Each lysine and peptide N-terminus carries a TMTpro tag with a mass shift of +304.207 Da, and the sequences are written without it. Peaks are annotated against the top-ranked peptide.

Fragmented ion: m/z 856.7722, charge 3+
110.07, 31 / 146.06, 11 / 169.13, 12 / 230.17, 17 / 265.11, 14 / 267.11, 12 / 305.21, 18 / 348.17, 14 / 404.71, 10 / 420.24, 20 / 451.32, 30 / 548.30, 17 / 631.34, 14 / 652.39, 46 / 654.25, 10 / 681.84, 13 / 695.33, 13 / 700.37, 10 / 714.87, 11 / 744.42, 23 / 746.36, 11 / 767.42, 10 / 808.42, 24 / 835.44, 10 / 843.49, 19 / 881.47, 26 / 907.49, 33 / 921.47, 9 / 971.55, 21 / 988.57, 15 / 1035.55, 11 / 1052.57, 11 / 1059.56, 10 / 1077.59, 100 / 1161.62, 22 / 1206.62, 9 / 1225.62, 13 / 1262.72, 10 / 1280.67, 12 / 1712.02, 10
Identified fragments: imm. H = 110.07, int(HE) = 267.11, intact tag = 305.21, b1 = 420.24, y1 = 451.32, b2 = 548.30, b3-CH4SO = 631.34, y4 = 652.39, b8^2 = 681.84, b3 = 695.33, b4-CH4SO = 744.42, b9^2 = 746.36, y5 = 767.42, b4 = 808.42, precursor-CH4SO^3 = 835.44, b5-CH4SO = 843.49, y6 = 881.47, b5 = 907.49, b6-CH4SO = 971.55, b6 = 1035.55, y8 = 1077.59, b7-CH4SO = 1161.62, y9 = 1206.62, b7 = 1225.62
Proposed sequence: DQM[Oxidation]LVQW[Trp->Kynurenin]HEPVNDGGSK [0.90]
Calculated monoisotopic mass: 2567.2935 Da | Mass error: +0.5 ppm | Intensity explained: 75% | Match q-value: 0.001 | From protein: Titin (Ttn, A2ASS6) | Position in protein: 26308-26324 | Organism: Mus musculus | Precursor neutral mass: 2567.295 Da | Order not shown by the fragments: P10-V11, G14-S16

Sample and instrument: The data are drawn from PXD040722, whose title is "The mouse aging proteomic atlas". Taxon: Mus musculus. Experimental condition: strain: C57BL/6J; genotype: wild type; mixed in run: ages 6, 15, 24 and 30 months. The proteins had been digested by trypsin. These spectra were measured on Orbitrap Fusion Lumos.